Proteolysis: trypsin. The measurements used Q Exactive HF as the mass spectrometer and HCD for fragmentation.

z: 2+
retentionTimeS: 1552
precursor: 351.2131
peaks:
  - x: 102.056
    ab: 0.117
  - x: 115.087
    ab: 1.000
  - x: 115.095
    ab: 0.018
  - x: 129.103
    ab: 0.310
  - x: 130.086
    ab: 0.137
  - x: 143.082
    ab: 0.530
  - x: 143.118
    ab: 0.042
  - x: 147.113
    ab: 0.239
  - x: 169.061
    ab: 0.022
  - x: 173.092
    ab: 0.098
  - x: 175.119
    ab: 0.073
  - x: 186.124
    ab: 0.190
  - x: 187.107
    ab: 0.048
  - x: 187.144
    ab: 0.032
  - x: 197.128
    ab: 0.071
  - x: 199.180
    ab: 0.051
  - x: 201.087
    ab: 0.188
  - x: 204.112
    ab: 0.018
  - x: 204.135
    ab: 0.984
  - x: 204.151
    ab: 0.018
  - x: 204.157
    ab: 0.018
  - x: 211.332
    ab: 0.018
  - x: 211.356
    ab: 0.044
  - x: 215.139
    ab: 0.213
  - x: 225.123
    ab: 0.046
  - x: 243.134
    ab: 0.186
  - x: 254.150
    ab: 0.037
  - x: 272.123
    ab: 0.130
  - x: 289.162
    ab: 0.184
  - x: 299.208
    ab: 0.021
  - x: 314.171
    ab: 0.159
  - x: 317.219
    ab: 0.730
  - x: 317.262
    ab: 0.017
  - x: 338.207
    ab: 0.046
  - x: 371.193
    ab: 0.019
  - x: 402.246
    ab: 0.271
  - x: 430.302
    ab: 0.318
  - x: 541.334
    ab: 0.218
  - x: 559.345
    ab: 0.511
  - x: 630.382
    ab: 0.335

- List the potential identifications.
  AAEILGK (confidence 0.99)

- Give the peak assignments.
  102.056 (imm(E)), 115.087 (a2), 129.103 (y1-H2O), 130.086 (y1-NH3), 143.082 (b2), 147.113 (y1), 173.092 (internal AE-CO), 186.124 (y2-H2O), 187.107 (y2-NH3), 201.087 (internal AE), 204.135 (y2), 215.139 (internal EI-CO), 225.123 (internal EI-H2O), 243.134 (internal EI), 272.123 (b3), 299.208 (y3-H2O), 314.171 (internal AEI), 317.219 (y3), 430.302 (y4), 541.334 (y5-H2O), 559.345 (y5), 630.382 (y6)

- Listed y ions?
  y1, y2, y3, y4, y5 and y6.

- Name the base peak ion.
  Ion: a2. m/z: 115.087. Corresponds to the first 2 residues (AA), charge 1+, minus CO.